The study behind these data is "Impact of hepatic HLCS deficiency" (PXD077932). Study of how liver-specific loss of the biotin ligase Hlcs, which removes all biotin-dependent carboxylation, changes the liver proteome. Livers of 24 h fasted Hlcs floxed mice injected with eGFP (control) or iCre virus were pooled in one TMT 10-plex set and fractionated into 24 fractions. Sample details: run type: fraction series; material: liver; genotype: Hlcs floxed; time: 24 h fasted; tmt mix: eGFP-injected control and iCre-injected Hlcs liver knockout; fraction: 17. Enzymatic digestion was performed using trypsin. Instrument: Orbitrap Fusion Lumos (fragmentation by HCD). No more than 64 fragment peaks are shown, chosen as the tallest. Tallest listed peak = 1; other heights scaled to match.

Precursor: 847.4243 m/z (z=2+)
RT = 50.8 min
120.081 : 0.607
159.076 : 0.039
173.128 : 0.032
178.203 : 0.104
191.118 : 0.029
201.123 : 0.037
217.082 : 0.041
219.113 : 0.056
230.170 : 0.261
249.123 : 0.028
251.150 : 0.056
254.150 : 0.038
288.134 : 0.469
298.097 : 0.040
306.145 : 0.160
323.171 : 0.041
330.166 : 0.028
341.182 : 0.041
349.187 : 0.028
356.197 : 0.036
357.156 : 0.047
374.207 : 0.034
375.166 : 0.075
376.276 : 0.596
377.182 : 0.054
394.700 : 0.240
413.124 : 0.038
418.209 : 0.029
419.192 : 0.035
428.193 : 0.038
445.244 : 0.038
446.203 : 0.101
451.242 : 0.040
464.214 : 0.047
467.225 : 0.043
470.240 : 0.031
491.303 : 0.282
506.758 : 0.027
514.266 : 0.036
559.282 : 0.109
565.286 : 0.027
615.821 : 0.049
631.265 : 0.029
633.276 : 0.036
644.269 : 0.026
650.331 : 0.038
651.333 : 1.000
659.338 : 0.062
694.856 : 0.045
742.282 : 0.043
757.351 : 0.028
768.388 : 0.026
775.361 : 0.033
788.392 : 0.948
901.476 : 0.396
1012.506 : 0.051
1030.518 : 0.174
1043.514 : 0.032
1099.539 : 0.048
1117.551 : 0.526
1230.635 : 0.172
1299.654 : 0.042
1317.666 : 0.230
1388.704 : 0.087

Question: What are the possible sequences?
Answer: GTFASLSELHC[Carbamidomethyl]DK[TMT6plex], very strong, 99%

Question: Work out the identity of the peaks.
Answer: y3 at 651.33, y4 at 788.39, immonium F at 120.08, y1 at 376.28, y7 at 1117.55, b3-H2O at 288.13, y5 at 901.48, y2 at 491.30, whole tag at 230.17, y9 at 1317.67, y6 at 1030.52, y8 at 1230.64, b3 at 306.15, y7++ at 559.28, b5-H2O at 446.20, y10 at 1388.70, y9++ at 659.34, int. LH at 251.15, int. FA at 219.11, b4 at 377.18, y6-H2O at 1012.51, y8++ at 615.82, y7-H2O at 1099.54, b5 at 464.21, y10++ at 694.86, int. SELH at 467.23, y9-H2O at 1299.65, int. SE at 217.08, int. HC[Carbamidomethyl] at 298.10, b2 at 159.08, y9-H2O++ at 650.33, int. HC[Carbamidomethyl]D at 413.12, int. SL at 201.12, b8-H2O at 775.36, int. SL-CO at 173.13, b10 at 1043.51, int. FA-CO at 191.12, int. TF at 249.12, int. LSE at 330.17, a4 at 349.19, y6-H2O++ at 506.76, y11++ at 768.39